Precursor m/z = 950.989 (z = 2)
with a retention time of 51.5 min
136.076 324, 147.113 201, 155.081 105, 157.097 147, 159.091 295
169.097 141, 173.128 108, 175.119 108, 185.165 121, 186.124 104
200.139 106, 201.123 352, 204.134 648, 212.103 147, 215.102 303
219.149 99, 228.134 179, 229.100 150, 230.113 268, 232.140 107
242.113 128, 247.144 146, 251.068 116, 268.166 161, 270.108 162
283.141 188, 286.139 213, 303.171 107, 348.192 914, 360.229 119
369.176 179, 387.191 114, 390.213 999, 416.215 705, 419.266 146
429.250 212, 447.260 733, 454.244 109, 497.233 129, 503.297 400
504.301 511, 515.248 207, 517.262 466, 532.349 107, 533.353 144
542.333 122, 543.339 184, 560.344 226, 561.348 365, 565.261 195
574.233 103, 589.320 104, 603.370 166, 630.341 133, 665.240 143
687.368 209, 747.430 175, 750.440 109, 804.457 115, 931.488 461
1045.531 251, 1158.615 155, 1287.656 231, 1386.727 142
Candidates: {"VDATQVEINPFGLTPDGK": "99%"}
Explained intensity: 33%
Measured neutral mass: 1899.963 Da
Annotation: 147.113 = y1; 186.124 = y2-H2O; 204.134 = y2; 215.102 = b2; 270.108 = internal-PDG; 286.139 = b3; 369.176 = b4-H2O; 387.191 = b4; 416.215 = y4; 497.233 = b5-H2O; 515.248 = b5; 517.262 = y5; 630.341 = y6; 687.368 = y7; 931.488 = y9; 1045.531 = y10; 1158.615 = y11; 1287.656 = y12; 1386.727 = y13

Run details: Sample conditions: organism: Heteractis magnifica; material: tentacle tissue. The peptides result from digestion with trypsin. MS instrument: Q Exactive | fragmentation: HCD.